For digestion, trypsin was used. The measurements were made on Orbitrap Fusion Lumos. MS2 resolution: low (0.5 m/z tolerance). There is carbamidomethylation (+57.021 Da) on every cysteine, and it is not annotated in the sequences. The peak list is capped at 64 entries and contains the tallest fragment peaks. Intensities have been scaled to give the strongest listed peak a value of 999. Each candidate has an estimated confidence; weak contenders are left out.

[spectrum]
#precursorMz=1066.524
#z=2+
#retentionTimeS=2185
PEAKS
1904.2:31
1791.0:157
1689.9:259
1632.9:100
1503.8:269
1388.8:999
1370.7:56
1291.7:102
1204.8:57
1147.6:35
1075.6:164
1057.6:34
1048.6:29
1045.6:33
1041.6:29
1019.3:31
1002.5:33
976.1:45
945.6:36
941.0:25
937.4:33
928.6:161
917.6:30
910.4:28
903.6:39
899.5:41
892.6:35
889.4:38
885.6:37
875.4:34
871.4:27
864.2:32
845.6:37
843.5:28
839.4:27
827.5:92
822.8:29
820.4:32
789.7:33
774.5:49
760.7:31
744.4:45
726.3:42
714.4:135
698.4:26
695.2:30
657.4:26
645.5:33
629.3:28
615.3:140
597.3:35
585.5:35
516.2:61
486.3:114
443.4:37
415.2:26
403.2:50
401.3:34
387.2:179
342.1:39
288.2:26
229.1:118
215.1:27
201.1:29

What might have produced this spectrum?
VEITGEDPSEFTLVEVPDR (0.99)

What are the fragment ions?
y12 = 1388.8, y13 = 1503.8, y15 = 1689.9, y3 = 387.2, y9 = 1075.6, y8 or b9 = 928.6, y16 = 1791.0, y5 = 615.3, y6 = 714.4, b2 = 229.1, y4 = 486.3, y11 = 1291.7, y14 = 1632.9, y7 = 827.5, y12-H2O = 1370.7, b7 = 744.4, b7-H2O = 726.3, b3 = 342.1, y15(2+) = 845.6, b4 = 443.4, y5-H2O = 597.3, y12(2+) = 695.2, a2 = 201.1, b6 = 629.3, a4 = 415.2

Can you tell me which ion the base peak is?
The annotation at m/z 1388.8 is y12, which stands for the last 12 residues (PSEFTLVEVPDR), charge 1+.